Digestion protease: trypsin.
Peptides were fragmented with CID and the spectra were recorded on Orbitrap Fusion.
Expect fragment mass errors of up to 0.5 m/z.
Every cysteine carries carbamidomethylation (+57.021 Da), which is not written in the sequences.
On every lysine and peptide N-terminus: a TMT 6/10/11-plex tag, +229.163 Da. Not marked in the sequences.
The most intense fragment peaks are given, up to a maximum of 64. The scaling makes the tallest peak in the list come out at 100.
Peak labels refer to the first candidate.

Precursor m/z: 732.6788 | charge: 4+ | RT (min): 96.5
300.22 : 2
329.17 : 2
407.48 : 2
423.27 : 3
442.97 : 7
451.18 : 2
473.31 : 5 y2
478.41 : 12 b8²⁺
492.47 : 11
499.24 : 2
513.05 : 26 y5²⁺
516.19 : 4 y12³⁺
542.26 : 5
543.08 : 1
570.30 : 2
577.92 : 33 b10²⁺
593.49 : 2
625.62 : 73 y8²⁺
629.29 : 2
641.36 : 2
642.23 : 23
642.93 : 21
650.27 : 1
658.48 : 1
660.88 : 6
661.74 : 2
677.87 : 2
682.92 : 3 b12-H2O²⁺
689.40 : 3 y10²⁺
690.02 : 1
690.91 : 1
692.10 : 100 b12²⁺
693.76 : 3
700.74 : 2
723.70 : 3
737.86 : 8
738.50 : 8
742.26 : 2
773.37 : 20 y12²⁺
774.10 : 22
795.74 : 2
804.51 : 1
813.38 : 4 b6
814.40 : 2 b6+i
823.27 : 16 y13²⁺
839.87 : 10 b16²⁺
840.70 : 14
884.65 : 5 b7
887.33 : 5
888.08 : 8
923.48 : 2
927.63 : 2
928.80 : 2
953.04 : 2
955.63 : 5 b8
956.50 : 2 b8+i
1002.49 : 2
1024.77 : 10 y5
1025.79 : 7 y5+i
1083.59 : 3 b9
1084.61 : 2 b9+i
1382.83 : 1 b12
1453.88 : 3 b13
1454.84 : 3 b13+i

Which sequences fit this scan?
AQAELAAAQAEVAPGAPGAPPKPK
Estimated confidence: 99%
Could also be: n/a

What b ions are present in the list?
b6, b7, b8, b9, b10, b12, b13 and b16.

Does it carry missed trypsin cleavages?
No missed sites.